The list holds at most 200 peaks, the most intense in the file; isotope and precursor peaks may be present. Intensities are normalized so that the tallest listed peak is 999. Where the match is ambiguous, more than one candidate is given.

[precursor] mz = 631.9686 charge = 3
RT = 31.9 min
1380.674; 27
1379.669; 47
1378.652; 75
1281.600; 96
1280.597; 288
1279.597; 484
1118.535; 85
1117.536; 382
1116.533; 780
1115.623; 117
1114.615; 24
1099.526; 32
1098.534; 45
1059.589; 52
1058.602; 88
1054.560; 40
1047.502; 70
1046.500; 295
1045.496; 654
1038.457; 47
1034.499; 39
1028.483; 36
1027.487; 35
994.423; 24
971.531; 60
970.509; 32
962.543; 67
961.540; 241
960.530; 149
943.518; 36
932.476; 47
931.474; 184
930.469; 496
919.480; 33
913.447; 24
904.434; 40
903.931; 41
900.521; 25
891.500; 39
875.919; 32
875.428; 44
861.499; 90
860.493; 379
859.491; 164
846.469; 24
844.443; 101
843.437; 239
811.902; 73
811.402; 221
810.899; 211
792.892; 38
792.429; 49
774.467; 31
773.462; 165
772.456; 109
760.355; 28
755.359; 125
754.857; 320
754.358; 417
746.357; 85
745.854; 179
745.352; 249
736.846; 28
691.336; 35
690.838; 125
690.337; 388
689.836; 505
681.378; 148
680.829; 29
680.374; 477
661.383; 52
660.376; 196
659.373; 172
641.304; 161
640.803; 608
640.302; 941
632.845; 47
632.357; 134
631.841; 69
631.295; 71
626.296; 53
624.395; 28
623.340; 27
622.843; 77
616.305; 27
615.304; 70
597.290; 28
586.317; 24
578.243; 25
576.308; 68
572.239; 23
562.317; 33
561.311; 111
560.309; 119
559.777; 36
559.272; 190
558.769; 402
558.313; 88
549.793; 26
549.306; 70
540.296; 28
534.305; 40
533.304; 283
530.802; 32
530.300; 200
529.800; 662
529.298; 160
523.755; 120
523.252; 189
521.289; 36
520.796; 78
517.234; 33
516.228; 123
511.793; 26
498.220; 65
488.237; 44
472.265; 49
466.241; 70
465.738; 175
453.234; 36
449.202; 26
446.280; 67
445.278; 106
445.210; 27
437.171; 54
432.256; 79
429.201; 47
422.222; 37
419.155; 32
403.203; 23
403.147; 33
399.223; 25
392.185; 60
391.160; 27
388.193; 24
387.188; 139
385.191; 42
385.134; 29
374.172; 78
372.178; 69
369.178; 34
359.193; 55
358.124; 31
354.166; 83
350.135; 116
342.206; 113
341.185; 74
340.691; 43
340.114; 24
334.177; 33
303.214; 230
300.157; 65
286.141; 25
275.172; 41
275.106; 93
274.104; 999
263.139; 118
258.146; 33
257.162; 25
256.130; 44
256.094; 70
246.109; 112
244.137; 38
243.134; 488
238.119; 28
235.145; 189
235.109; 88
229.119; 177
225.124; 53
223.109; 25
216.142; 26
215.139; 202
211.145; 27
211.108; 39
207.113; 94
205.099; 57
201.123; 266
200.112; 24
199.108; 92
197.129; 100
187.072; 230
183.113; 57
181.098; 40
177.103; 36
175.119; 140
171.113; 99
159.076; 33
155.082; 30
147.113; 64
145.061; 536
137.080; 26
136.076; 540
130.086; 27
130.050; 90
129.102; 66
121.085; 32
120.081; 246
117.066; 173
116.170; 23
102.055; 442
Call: SGELEVYADSYFTEKR, probability 99%
Mods: none | Formula: C84H124N20O30 | Cleavages seen: 15 of 15 | Protein match: Gliding motility associated protein GldN (Celly_0756, F0RCB1) | Organism: Cellulophaga lytica | Neutral mass: 1892.884 Da | Residues the ladder does not order: none
Assigned peaks: 175.119: y1, 303.214: y2, 432.256: y3, 533.304: y4, 680.374: y5, 340.691: y5^2, 843.437: y6, 422.222: y6^2, 930.469: y7, 465.738: y7^2, 1045.496: y8, 523.252: y8^2, 1116.533: y9, 558.769: y9^2, 1279.597: y10, 640.302: y10^2, 689.836: y11^2, 754.358: y12^2, 810.899: y13^2, 875.428: y14^2, 903.931: y15^2, 145.061: b2, 274.104: b3, 387.188: b4, 516.228: b5, 615.304: b6, 913.447: y7-NH3, 1027.487: y8-H2O, 680.829: y11-H2O^2, 745.352: y12-H2O^2, 256.094: b3-H2O, 369.178: b4-H2O, 498.220: b5-H2O, 597.290: b6-H2O, 760.355: b7-H2O, 117.066: a2, 246.109: a3, 359.193: a4, 488.237: a5, 626.296: precursor-NH3^3, 159.076: internal GE-CO, 187.072: internal GE, 201.123: internal EV-CO, 207.113: internal YA-CO, 211.108: internal EV-H2O, 215.139: internal EL-CO, 225.124: internal EL-H2O, 229.119: internal EV, 235.109: internal YA, 235.145: internal VY-CO, 243.134: internal EL, 258.146: internal EK, 263.139: internal VY, 300.157: internal GEL, 334.177: internal VYA, 350.135: internal YAD, 354.166: internal ELE-H2O, 372.178: internal ELE, 429.201: internal GELE, 449.202: internal VYAD, 102.055: immonium E, 120.081: immonium F, 136.076: immonium Y, 121.085: immonium F M+1, 137.080: immonium Y M+1, 216.142: internal EL-CO M+1, 244.137: internal EL M+1, 275.106: b3 M+1, 388.193: b4 M+1, 466.241: y7^2 M+1, 517.234: b5 M+1, 523.755: y8^2 M+1, 534.305: y4 M+1, 559.272: y9^2 M+1, 559.777: y9^2 M+2, 616.305: b6 M+1, 640.803: y10^2 M+1, 641.304: y10^2 M+2, 681.378: y5 M+1, 690.337: y11^2 M+1, 690.838: y11^2 M+2, 691.336: y11^2 M+3, 745.854: y12-H2O^2 M+1, 746.357: y12-H2O^2 M+2, 754.857: y12^2 M+1, 755.359: y12^2 M+2, 811.402: y13^2 M+1, 811.902: y13^2 M+2, 844.443: y6 M+1, 904.434: y15^2 M+1, 931.474: y7 M+1, 932.476: y7 M+2, 1028.483: y8-H2O M+1, 1046.500: y8 M+1, 1047.502: y8 M+2, 1117.536: y9 M+1, 1118.535: y9 M+2, 1280.597: y10 M+1, 1281.600: y10 M+2
Likely also present: FGPTSLVDGLQK [z=2] - 147.113: y1, 205.099: b2, 275.172: y2, 445.278: y4, 659.373: y6, 772.456: y7, 859.491: y8, 1114.615: y11

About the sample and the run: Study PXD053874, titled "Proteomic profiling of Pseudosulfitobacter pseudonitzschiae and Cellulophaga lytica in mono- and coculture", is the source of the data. The study covers Cellulophaga lytica and Pseudosulfitobacter pseudonitzschiae. Protease for the digest: trypsin. Tandem mass spectra were obtained on Orbitrap Exploris 480 by means of HCD fragmentation.